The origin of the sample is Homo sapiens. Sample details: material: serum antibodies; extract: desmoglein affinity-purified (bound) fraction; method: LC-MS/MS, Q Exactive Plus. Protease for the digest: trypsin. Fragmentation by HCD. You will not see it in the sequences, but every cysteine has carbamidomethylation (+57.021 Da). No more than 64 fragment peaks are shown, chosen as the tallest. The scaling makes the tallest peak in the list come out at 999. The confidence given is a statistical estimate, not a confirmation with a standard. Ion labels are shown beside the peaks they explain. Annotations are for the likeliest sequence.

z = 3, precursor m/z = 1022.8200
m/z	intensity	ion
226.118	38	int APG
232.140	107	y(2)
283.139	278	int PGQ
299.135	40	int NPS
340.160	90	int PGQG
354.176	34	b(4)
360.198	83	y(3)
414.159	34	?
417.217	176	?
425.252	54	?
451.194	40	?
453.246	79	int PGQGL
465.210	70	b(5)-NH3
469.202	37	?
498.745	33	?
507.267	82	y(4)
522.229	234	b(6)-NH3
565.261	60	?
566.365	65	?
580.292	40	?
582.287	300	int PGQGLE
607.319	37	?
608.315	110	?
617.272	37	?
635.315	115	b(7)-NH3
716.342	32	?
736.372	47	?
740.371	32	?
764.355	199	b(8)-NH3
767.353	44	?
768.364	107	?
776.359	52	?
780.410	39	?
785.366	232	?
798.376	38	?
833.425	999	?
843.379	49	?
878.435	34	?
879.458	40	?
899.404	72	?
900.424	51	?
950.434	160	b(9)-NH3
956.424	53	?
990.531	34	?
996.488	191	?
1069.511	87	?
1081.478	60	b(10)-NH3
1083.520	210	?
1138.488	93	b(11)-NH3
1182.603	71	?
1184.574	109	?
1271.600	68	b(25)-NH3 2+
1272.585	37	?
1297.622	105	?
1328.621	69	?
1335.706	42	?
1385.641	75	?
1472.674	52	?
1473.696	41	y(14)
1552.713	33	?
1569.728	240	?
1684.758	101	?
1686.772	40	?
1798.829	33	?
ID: QAPGQGLEWMGIINPSGGSTSYAQKFQGR as its M+1 isotope
Reliability: 0.30
Runners-up: QAPGQGLEWMGIIN(+0.98)PSGGSTSYAQKFQGR (confidence 0.20)